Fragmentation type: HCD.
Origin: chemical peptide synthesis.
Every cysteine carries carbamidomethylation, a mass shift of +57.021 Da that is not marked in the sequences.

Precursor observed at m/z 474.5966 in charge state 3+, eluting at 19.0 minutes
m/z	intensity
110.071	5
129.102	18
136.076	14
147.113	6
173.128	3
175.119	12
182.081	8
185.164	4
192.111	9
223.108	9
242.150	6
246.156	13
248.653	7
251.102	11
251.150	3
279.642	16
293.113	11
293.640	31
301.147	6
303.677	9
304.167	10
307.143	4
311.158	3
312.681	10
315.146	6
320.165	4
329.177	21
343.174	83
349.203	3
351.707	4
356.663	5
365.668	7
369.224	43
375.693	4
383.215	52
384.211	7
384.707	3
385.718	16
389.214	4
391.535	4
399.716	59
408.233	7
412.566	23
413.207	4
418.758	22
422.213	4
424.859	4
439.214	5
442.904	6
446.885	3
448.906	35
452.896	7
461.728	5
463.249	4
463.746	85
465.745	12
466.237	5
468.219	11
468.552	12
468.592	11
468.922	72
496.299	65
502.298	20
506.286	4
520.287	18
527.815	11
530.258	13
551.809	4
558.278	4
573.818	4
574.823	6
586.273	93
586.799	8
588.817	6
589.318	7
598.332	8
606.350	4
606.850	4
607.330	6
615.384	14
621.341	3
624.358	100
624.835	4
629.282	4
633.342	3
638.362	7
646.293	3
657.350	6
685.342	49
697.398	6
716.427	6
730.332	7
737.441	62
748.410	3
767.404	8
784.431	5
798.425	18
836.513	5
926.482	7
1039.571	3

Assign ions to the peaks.
m/z 175.119: y1+ +R
m/z 246.156: y2+ +A
m/z 383.215: y3+ +H
m/z 192.111: y3++
m/z 496.299: y4+ +L
m/z 248.653: y4++
m/z 624.358: y5+ +Q
m/z 312.681: y5++
m/z 737.441: y6+ +L
m/z 369.224: y6++
m/z 836.513: y7+ +V
m/z 418.758: y7++
m/z 551.809: y9++ +EH
m/z 586.273: b4+
m/z 293.640: b4++
m/z 685.342: b5+ +V
m/z 343.174: b5++
m/z 798.425: b6+ +L
m/z 399.716: b6++
m/z 926.482: b7+ +Q
m/z 463.746: b7++
m/z 1039.571: b8+ +L
m/z 520.287: b8++
m/z 588.817: b9++ +H
m/z 607.330: y5-NH3+
m/z 304.167: y5-NH3++
m/z 621.341: y10-NH3++
m/z 558.278: a4+
m/z 657.350: a5+
m/z 468.592: precursor-H2O+++
m/z 468.922: precursor-NH3+++
m/z 242.150: int LQ
m/z 251.150: int LH
m/z 110.071: immonium H
m/z 136.076: immonium Y
m/z 589.318: b9++ M+1

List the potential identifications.
1) YREHVLQLHAR	99%

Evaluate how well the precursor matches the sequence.
Theoretical m/z = 474.5969, thus error = -0.6 ppm.

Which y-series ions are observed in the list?
y1, y2, y3, y4, y5, y6, y7 and y9.

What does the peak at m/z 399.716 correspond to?
The peak at m/z 399.716 comes from b6++, that is, the first 6 residues (YREHVL), charge 2+.

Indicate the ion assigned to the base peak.
The signal at m/z 624.358 is annotated y5+: the last 5 residues (QLHAR), charge 1+.